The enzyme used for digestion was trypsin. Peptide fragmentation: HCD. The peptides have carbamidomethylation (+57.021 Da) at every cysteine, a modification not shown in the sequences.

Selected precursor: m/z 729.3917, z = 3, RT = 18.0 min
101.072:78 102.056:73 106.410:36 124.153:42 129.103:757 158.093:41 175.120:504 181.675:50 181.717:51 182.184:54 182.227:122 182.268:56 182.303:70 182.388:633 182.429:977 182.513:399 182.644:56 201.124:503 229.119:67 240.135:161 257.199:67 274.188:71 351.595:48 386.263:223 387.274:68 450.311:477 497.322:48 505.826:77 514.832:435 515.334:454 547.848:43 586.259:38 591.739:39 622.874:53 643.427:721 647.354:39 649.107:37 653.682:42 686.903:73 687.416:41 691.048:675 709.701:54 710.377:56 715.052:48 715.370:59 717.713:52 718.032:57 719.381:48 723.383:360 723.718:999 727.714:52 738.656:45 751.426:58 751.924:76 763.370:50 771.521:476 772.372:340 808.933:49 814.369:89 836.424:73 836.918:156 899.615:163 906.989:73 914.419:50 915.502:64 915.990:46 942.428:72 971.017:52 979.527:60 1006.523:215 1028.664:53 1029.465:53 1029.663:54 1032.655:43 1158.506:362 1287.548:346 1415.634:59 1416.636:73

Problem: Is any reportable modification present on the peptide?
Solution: No, none to report.

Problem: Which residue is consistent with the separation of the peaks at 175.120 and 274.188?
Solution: The difference is 99.068, which corresponds to valine (V), residue mass 99.068.

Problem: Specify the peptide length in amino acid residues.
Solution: 18 residues long.

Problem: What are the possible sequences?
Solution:
#1 DLQGRDEQSEEKKKQLVR [99%]

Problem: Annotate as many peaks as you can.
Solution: precursor-NH3(3+) 723.718, y5 643.427, y17(3+) 691.048, y1 175.120, a2 201.124, y7(2+) 450.311, y6 771.521, y4 515.334, y8(2+) 514.832, b10 1158.506, precursor-H2O(3+) 723.383, b11 1287.548, b13(2+) 772.372, y6(2+) 386.263, b17(2+) 1006.523, y7 899.615, b7 814.369, Imm-Q 101.072, y8-H2O(2+) 505.826, y12(2+)+i 751.924, y11(2+) 686.903, b12+i 1416.636, y15-NH3(2+) 906.989, Imm-E 102.056, b14(2+) 836.424, b8 942.428, y2 274.188, y3 387.274, b2 229.119, KK internal 257.199, y15(2+) 915.502, y16(2+) 979.527, b12 1415.634, y12(2+) 751.426, y8+i 1029.663, b9 1029.465, y8 1028.664, y10(2+) 622.874, y16-NH3(2+) 971.017, b13-H2O(2+) 763.370, y13(2+) 808.933, y4-H2O 497.322, y1-NH3 158.093